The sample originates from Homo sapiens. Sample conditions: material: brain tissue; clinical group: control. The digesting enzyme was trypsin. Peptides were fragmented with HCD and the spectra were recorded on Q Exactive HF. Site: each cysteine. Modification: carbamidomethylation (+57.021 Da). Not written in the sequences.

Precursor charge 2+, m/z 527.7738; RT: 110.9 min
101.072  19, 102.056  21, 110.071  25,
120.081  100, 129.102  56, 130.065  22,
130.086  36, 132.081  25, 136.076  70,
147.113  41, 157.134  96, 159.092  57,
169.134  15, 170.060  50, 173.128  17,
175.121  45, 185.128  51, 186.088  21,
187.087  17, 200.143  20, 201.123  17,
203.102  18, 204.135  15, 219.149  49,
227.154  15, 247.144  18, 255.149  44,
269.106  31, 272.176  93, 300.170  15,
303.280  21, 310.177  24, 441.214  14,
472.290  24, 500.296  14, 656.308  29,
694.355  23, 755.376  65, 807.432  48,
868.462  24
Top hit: WIVSQMYK - firm
Mods: none | Calculated mass: 1053.5317 Da | Organism: Homo sapiens | Measured neutral mass: 1053.533 Da
Peak annotations:
101.072  19 <imm(Q)>, 102.056  21 <?>, 110.071  25 <?>,
120.081  100 <?>, 129.102  56 <y1-H2O+>, 130.065  22 <?>,
130.086  36 <y1-NH3+>, 132.081  25 <?>, 136.076  70 <imm(Y)>,
147.113  41 <y1+>, 157.134  96 <?>, 159.092  57 <imm(W)>,
169.134  15 <?>, 170.060  50 <?>, 173.128  17 <?>,
175.121  45 <?>, 185.128  51 <?>, 186.088  21 <?>,
187.087  17 <?>, 200.143  20 <?>, 201.123  17 <?>,
203.102  18 <?>, 204.135  15 <?>, 219.149  49 <?>,
227.154  15 <?>, 247.144  18 <?>, 255.149  44 <?>,
269.106  31 <?>, 272.176  93 <a2+>, 300.170  15 <b2+>,
303.280  21 <?>, 310.177  24 <y2+>, 441.214  14 <y3+>,
472.290  24 <?>, 500.296  14 <?>, 656.308  29 <y5+>,
694.355  23 <?>, 755.376  65 <y6+>, 807.432  48 <?>,
868.462  24 <y7+>